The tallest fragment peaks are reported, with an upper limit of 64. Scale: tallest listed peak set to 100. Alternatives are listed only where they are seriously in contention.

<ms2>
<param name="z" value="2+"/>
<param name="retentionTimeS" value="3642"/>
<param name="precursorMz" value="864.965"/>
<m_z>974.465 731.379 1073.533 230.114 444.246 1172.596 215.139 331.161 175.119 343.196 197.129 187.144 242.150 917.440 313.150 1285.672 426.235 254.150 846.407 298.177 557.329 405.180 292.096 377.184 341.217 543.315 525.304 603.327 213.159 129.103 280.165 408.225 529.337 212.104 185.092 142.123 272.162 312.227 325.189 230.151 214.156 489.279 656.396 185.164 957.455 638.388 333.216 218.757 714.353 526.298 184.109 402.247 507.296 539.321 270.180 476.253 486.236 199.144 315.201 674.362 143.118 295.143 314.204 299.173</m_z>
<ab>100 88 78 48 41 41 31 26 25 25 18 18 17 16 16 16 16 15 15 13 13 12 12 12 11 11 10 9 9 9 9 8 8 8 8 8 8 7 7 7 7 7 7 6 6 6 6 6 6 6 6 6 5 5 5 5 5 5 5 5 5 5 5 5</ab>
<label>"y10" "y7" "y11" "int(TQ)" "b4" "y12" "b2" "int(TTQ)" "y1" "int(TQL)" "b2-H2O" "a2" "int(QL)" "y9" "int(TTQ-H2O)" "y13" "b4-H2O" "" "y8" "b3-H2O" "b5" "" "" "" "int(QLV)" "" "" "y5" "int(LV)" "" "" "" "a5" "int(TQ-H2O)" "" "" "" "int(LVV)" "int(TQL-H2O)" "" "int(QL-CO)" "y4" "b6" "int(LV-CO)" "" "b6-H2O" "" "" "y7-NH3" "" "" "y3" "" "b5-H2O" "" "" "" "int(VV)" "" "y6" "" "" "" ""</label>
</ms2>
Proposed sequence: ITTQLVVGADGANSQVR
Assignment confidence: firm, 99%
Runners-up: none in contention
Modified residues: none; Calculated mass: 1727.9166 Da; Intensity explained: 79%; Cleavages seen: 13 of 16; Organism: Proteus mirabilis; Order not fixed by the main ion series: I1-T2, T3-Q4, Q15-V16

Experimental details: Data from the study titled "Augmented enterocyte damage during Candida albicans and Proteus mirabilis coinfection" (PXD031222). Organisms in this study: Candida albicans and Proteus mirabilis HI4320. The peptides come from proteins digested with trypsin. Spectra were acquired on Q Exactive HF.